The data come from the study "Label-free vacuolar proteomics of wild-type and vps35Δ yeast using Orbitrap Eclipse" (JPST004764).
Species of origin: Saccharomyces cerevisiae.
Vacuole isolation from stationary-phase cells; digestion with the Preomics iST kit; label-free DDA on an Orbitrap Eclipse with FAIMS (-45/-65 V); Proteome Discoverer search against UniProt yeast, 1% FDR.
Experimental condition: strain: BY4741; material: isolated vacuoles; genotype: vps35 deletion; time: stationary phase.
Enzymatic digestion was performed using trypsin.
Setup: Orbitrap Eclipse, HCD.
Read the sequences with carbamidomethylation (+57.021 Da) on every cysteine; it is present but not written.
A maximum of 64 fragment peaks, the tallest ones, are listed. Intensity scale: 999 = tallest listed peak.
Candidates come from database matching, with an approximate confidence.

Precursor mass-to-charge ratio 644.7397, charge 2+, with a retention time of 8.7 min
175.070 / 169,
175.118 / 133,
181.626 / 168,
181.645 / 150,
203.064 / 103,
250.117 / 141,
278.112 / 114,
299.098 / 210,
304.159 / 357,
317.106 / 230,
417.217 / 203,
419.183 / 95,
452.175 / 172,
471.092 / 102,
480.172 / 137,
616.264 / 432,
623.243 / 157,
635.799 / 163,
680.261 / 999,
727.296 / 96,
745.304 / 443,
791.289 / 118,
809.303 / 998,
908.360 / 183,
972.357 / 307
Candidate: DSNYEGGM[Oxidation]DER (0.99)
PTMs: oxidation on M8 | Formula: C49H73N15O24S | Mass error: -1.9 ppm | Matched intensity: 83% | Cleavages seen: 8 of 10 | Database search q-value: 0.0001 | Protein: Probable dolichyl-phosphate-mannose--protein mannosyltransferase 7 (PMT7, Q06644) | Protein positions: 402-412 | Measured neutral mass: 1287.465 Da
Marked peaks:
- 175.07: a(2)
- 175.12: y(1)
- 203.06: b(2)
- 250.12: internal-NY-28
- 278.11: internal-NY
- 299.10: b(3)-18
- 304.16: y(2)
- 317.11: b(3)
- 419.18: y(3)
- 452.18: a(4)
- 480.17: b(4)
- 616.26: y(6)-64
- 623.24: y(5)
- 680.26: y(6)
- 745.30: y(7)-64
- 791.29: y(7)-18
- 809.30: y(7)
- 972.36: y(8)